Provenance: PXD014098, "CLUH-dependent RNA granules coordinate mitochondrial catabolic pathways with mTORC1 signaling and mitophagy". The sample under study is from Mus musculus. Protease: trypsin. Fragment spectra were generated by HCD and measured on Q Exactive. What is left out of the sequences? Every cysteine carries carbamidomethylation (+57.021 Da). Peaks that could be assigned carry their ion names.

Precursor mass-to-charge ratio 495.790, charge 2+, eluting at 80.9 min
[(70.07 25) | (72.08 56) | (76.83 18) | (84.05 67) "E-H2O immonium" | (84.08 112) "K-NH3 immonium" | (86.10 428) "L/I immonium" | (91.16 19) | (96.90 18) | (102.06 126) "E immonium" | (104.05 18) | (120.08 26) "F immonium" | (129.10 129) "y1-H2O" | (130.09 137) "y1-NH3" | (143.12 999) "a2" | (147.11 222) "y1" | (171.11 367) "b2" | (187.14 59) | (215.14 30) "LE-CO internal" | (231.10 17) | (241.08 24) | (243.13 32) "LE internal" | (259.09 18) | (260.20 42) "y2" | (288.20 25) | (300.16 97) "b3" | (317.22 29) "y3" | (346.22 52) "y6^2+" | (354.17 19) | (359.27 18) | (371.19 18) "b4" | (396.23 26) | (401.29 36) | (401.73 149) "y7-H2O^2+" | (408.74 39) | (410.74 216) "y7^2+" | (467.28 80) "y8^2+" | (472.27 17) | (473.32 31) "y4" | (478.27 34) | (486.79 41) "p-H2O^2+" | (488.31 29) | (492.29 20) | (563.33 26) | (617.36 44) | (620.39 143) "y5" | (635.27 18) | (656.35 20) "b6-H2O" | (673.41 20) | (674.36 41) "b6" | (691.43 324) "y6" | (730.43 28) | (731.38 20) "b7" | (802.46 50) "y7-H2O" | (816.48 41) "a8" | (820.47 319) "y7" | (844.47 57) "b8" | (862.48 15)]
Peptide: GLEAFRGLK 99%
PTMs: none | Formula: C45H75N13O12 | Cleavages seen: 8 of 8 | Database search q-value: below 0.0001 | Protein's organism: Mus musculus | Residues the ladder does not order: none